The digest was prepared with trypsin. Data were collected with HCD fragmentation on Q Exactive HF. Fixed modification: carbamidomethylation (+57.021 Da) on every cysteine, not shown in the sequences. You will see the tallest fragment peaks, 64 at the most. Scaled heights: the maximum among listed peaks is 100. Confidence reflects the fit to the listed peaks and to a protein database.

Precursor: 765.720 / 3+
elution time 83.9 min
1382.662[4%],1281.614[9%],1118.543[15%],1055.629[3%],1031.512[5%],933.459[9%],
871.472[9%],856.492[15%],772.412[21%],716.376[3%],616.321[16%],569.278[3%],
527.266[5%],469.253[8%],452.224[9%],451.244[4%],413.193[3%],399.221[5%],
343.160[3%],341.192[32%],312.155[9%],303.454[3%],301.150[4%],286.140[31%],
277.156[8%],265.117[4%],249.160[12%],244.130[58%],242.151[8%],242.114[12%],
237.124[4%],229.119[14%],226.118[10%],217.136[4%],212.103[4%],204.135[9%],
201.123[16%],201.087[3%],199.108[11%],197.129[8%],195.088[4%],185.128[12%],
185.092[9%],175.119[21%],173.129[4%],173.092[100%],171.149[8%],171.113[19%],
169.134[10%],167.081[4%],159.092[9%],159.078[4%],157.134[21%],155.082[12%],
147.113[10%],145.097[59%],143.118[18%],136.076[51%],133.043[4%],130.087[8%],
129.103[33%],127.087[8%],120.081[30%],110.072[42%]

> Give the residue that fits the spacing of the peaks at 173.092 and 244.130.
The gap comes to 71.038. The residue that fits is alanine (A), residue mass 71.037.

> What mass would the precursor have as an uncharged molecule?
2294.138 Da, calculated as (m/z − 1.00728) × 3.

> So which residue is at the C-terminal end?
Lysine (K)

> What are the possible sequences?
#1 TAAIGIDLGTTYSCVGVFQHGK (prob. 99%)

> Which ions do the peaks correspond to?
110.07 Imm-H
120.08 Imm-F
129.10 y_1-H2O+
130.09 y_1-NH3+
133.04 Imm-C(cam)
136.08 Imm-Y
143.12 int IG-CO
145.10 a_2+
147.11 y_1+
155.08 b_2-H2O+
157.13 int AI-CO
159.08 int GT
171.11 int IG
173.09 b_2+
185.13 int AI
195.09 int HG
201.12 int ID-CO
204.14 y_2+
226.12 b_3-H2O+
229.12 int ID
237.12 int TY-CO
242.15 int AIG
244.13 b_3+
265.12 int TY
286.14 int GID
341.19 y_3+
413.19 int FQH
451.24 y_4-H2O+
452.22 y_4-NH3+
469.25 y_4+
616.32 y_5+
772.41 y_7+
871.47 y_8+
1031.51 y_9+
1118.54 y_10+
1281.61 y_11+
1382.66 y_12+